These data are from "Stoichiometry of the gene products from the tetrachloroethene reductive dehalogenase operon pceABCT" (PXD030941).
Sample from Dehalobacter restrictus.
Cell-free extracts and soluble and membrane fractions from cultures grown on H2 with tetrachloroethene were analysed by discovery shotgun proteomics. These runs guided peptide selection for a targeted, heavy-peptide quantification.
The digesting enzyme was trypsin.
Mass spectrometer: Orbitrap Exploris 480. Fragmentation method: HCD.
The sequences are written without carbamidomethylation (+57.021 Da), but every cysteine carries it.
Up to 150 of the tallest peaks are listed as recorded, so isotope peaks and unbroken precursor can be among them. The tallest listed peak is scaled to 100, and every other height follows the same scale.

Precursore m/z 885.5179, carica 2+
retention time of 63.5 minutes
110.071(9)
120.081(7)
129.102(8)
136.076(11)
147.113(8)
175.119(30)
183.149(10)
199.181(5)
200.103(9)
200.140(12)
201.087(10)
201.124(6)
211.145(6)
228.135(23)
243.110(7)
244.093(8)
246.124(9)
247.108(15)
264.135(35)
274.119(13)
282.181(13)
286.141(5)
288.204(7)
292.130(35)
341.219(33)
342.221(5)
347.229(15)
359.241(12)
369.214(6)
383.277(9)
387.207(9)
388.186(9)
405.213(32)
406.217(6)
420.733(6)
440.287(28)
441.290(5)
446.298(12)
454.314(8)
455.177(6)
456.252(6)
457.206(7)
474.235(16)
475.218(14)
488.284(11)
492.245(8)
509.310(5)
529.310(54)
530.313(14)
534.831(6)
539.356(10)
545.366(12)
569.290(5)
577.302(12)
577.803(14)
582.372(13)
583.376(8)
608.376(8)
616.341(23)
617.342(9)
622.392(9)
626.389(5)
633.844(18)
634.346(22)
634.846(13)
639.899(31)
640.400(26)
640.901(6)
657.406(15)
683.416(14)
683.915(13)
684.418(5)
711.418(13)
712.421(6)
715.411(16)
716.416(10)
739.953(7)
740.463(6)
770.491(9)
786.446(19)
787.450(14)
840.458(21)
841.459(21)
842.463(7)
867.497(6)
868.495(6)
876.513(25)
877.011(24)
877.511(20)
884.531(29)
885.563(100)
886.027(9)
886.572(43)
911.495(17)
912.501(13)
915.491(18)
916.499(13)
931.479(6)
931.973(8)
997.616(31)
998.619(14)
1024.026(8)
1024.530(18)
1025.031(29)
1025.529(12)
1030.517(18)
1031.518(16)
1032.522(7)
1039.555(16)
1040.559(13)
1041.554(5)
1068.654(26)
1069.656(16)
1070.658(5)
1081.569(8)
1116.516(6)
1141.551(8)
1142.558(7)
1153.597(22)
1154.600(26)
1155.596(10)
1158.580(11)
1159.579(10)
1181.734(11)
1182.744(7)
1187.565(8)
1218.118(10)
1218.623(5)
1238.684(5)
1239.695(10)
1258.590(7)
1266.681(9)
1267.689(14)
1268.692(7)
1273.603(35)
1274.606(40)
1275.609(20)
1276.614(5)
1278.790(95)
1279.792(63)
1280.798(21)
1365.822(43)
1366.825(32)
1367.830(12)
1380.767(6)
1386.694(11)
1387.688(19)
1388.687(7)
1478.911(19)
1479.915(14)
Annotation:
175.119 y1
288.204 y2
529.310 y5
657.406 y6
770.491 y7
997.616 y9
1068.654 y10
534.831 y10(2+)
1181.734 y11
1278.790 y12
639.899 y12(2+)
1365.822 y13
683.416 y13(2+)
1478.911 y14
739.953 y14(2+)
292.130 b2
405.213 b3
492.245 b4
582.372 y11-H2O(2+)
274.119 b2-H2O
387.207 b3-H2O
388.186 b3-NH3
474.235 b4-H2O
475.218 b4-NH3
868.495 b8-H2O
264.135 a2
876.513 precursor-H2O(2+)
183.149 int PL-CO
200.140 int LN-CO
201.124 int LS
211.145 int PL
228.135 int LN
282.181 int PLA
341.219 int LNL
369.214 int SPLA
509.310 int PLALN
622.392 int PLALNL
136.076 immonium Y
342.221 int LNL M+1
406.217 b3 M+1
530.313 y5 M+1
640.400 y12(2+) M+1
640.901 y12(2+) M+2
683.915 y13(2+) M+1
684.418 y13(2+) M+2
877.011 precursor-H2O(2+) M+1
877.511 precursor-H2O(2+) M+2
998.619 y9 M+1
1069.656 y10 M+1
1070.658 y10 M+2
1182.744 y11 M+1
1279.792 y12 M+1
1280.798 y12 M+2
1366.825 y13 M+1
1367.830 y13 M+2
1479.915 y14 M+1
Best hit: QYLSPLALNLKPSGIR
Reliability: secure, 99%
Chemical formula: C81H136N22O22
Calculated monoisotopic mass: 1769.0200 Da
Precursor mass error: +0.7 ppm
Explained intensity: 46%
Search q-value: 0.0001
Measured neutral mass: 1769.021 Da
Stretches of unproven order: Q1-Y2, L8-N9, P12-G14
Probable co-eluting peptide: RILAQEEAQNLIDQDEAVQEAIR, 3+, precursor 884.79. Ions: y3 359.241, b3 383.277, b4 454.314, y4 488.284, y5 616.341, b6 711.418, y6 715.411, y7 786.446, b7 840.458, b8 911.495, y8 915.491, y9 1030.517, b9 1039.555, b10 1153.597, y10 1158.580, b11 1266.681, y11 1273.603, y12 1386.694